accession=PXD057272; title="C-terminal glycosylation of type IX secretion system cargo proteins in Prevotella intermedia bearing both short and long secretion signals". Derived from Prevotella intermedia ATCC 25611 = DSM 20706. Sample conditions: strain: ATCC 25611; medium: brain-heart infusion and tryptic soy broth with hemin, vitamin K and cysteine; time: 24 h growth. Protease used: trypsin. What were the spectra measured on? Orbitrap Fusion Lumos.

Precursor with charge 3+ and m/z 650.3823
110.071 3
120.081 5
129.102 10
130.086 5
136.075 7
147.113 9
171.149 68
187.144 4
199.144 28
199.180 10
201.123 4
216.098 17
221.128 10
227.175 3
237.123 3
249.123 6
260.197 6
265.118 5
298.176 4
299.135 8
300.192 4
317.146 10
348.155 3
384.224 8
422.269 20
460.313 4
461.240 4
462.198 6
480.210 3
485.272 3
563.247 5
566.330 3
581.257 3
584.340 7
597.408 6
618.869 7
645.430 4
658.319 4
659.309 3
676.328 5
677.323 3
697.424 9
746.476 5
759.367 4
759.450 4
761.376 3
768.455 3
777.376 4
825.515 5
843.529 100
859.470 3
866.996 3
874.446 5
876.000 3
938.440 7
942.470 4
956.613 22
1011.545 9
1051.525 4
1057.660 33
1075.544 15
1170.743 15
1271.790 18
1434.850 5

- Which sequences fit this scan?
  VVTNTYTLTLPTK(+57.02)TVLK [highly likely, 90%]

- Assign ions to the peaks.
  {"129.102": "y1-H2O", "130.086": "y1-NH3", "136.075": "immonium Y", "147.113": "y1", "171.149": "a2", "199.144": "b2", "201.123": "int(VT)", "216.098": "int(TN)", "237.123": "int(TY-CO)", "260.197": "y2", "265.118": "int(TY)", "299.135": "int(TNT-H2O)", "300.192": "b3", "317.146": "int(TNT)", "384.224": "int(PTK(+57.02))", "422.269": "y7^2+", "460.313": "y4", "480.210": "int(TNTY)", "485.272": "int(PTK(+57.02)T)", "584.340": "y15^3+", "645.430": "y5", "697.424": "int(PTK(+57.02)TVL)", "746.476": "y6", "759.450": "y13-H2O^2+", "761.376": "b7-H2O", "768.455": "y13^2+", "825.515": "y7-H2O", "843.529": "y7", "866.996": "y15-H2O^2+", "876.000": "y15^2+", "956.613": "y8", "1057.660": "y9", "1170.743": "y10", "1271.790": "y11", "1434.850": "y12"}